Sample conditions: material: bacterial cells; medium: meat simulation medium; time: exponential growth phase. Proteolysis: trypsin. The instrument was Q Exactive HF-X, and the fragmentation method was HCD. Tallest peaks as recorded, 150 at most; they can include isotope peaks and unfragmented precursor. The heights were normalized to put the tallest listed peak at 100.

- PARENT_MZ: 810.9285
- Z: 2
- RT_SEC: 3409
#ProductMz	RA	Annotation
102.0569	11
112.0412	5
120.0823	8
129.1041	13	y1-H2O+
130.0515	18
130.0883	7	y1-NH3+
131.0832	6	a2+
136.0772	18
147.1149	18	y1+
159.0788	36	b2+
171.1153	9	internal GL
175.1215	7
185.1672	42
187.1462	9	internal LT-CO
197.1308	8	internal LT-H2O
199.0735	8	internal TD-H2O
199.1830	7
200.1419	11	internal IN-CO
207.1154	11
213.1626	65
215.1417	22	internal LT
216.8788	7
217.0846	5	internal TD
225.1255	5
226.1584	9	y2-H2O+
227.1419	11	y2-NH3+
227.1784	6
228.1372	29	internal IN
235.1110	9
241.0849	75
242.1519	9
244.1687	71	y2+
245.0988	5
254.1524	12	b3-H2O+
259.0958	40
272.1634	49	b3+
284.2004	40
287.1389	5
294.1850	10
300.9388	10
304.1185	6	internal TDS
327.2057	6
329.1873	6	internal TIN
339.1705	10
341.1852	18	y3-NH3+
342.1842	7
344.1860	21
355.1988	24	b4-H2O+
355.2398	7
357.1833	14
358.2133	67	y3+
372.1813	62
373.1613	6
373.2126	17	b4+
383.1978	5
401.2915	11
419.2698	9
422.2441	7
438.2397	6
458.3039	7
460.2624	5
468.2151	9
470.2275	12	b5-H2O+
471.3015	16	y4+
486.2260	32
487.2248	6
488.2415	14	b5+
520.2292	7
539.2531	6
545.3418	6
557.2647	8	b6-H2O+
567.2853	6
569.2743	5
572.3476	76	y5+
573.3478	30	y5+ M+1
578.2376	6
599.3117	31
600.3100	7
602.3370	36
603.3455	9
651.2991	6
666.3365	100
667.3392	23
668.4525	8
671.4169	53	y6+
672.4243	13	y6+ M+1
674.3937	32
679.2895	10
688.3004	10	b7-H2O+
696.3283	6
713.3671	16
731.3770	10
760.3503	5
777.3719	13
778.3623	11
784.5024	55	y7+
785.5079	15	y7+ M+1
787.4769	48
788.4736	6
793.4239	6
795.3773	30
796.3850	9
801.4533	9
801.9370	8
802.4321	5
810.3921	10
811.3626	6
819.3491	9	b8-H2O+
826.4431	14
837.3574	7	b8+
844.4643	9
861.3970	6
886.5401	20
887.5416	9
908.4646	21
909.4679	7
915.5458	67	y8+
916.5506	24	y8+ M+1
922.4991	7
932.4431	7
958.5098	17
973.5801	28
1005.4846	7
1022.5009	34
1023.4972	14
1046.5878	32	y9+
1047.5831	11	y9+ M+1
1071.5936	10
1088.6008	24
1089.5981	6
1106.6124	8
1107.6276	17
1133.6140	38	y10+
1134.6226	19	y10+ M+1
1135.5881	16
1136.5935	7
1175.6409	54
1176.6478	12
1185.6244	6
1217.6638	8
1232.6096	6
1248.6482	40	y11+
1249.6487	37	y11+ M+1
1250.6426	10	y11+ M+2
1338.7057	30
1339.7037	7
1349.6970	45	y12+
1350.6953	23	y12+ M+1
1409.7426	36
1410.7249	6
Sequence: TGLTDSMMIVTINPK (very high, 99%)
Modifications: none
Molecular formula: C69H121N17O23S2
Calculated monoisotopic mass: 1619.8263 Da
Precursor mass error: +10.0 ppm
Explained intensity: 42%
Bonds covered: 13 of 14
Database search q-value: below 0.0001
Precursor neutral mass: 1619.842 Da
Stretches of unproven order: T1-G2
Apparently also in the isolation window: VLAYSDSVITGDLLR [z=2] - y1+ 175.1215, b2+ 213.1626, b3+ 284.2004, y3+ 401.2915, y6+ 674.3937, y7+ 787.4769, y9+ 973.5801, y11+ 1175.6409, y12+ 1338.7057, y13+ 1409.7426